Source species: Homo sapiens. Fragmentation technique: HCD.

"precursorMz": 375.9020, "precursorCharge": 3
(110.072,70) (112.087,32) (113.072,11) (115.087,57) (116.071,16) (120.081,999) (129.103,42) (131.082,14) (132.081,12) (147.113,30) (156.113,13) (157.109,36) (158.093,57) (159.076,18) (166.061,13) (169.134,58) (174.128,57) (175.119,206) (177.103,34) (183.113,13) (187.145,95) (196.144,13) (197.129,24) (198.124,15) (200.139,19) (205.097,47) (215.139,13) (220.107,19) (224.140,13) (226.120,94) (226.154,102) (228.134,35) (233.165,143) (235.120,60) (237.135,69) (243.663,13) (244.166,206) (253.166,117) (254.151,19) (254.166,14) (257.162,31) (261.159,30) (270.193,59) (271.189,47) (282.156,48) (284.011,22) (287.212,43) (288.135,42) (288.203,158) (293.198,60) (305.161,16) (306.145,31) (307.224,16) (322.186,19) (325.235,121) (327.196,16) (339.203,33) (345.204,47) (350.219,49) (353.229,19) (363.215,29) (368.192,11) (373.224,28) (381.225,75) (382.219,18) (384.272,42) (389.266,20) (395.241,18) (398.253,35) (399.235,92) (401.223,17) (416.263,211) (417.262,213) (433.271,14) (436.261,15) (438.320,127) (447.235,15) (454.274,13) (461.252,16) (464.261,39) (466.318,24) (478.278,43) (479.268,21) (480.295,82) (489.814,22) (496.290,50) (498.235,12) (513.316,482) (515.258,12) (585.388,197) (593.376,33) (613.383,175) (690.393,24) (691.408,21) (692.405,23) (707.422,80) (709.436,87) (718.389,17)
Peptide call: FLRPVPQLR
Match confidence: 0.99
Mods: none
Monoisotopic mass: 1124.6818 Da
Bond coverage: 7 of 8
Protein: Leucine-rich alpha-2-glycoprotein (LRG1, P02750)
Location: 111-119
Species: Homo sapiens
Neutral mass: 1124.684 Da
Order taken from the database: P4-V5
Annotated peaks: 112.09 (immonium R-17), 120.08 (immonium F), 157.11 (y1-18), 158.09 (y1-17), 169.13 (internal PV-28), 175.12 (y1), 197.13 (internal PV), 198.12 (internal PQ-28), 226.12 (internal PQ), 233.17 (a2), 257.16 (y4(2+)), 261.16 (b2), 270.19 (y2-18), 288.20 (y2), 339.20 (internal PQL), 353.23 (internal RPV), 389.27 (a3), 398.25 (y3-18), 399.24 (y3-17), 416.26 (y3), 417.26 (b3), 433.27 (y7(2+)), 466.32 (internal LRPV), 489.81 (y8(2+)), 496.29 (y4-17), 513.32 (y4), 585.39 (a5), 613.38 (b5), 692.41 (y6-17), 709.44 (y6)